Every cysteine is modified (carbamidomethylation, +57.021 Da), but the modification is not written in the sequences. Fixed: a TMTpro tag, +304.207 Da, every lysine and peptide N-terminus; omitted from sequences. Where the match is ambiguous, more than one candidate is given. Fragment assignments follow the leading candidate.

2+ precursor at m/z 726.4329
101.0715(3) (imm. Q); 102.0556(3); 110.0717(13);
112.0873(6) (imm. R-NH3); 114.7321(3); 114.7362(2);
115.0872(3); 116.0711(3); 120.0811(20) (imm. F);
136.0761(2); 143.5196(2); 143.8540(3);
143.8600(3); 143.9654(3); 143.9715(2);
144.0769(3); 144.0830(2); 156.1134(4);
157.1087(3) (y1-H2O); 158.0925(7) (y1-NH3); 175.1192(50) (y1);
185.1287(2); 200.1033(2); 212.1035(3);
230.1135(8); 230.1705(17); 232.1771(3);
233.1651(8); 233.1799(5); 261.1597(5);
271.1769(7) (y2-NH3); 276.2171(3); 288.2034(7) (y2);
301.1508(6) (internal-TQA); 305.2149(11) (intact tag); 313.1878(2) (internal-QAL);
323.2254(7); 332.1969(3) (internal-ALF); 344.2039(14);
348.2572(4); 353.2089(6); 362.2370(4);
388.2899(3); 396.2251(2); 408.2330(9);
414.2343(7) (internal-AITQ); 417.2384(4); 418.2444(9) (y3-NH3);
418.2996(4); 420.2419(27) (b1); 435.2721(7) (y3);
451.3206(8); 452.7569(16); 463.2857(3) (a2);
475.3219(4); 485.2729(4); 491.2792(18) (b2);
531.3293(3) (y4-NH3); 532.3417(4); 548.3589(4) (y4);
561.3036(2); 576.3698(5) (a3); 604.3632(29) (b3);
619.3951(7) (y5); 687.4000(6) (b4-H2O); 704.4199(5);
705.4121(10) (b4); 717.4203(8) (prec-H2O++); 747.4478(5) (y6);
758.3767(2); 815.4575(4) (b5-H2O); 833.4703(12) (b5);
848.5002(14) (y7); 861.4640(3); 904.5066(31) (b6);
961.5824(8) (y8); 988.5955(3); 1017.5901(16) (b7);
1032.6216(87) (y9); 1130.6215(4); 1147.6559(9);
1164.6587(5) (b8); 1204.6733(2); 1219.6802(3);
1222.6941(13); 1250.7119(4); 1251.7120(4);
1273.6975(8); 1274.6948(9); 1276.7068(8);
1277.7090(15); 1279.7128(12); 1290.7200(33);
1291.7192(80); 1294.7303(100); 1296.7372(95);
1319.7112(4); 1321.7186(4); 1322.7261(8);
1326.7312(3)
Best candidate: DAITQALFLR
Confidence in the match: high
Modified residues: only the fixed ones
Theoretical neutral mass: 1450.8469 Da
Cleavages seen: 9 of 9
Protein's organism: Homo sapiens
Neutral mass: 1450.851 Da
Residues the ladder does not order: none

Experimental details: Sample details: organism: Homo sapiens; influenza A virus; strain: A549; material: cells; fraction: F13. The protease used was trypsin. Fragment ions were generated by HCD.